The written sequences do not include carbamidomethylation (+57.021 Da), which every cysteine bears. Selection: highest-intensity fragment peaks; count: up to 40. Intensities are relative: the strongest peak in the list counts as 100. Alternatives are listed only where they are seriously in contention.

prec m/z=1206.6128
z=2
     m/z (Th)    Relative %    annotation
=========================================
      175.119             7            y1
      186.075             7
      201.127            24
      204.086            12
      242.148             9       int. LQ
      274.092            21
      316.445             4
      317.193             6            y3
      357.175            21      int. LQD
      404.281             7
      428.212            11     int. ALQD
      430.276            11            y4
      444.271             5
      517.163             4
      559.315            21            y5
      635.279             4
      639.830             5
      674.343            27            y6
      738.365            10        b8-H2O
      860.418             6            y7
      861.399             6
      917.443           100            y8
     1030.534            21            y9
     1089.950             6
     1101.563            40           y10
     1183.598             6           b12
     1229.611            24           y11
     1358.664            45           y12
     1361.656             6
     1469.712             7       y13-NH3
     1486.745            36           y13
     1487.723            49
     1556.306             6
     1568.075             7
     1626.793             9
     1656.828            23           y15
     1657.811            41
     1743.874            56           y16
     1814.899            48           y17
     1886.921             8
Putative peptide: VALQDAASGLQEQALGWDELAAR, 99%
Molecular formula: C104H166N30O36; Theoretical neutral mass: 2411.2081 Da; Precursor mass error: +1.2 ppm; Explained intensity: 70%; Bonds covered: 15 of 22; Source protein: Multimerin-2 (MMRN2, Q9H8L6); Position in protein: 639-661

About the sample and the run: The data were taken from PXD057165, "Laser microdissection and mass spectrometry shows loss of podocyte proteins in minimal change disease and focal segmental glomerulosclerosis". The sample was obtained from Homo sapiens. Recorded for this sample: material: kidney glomeruli (laser-microdissected, FFPE biopsy); clinical group: control (time zero kidney transplant). Proteolytic enzyme: trypsin. The instrument used was Q Exactive.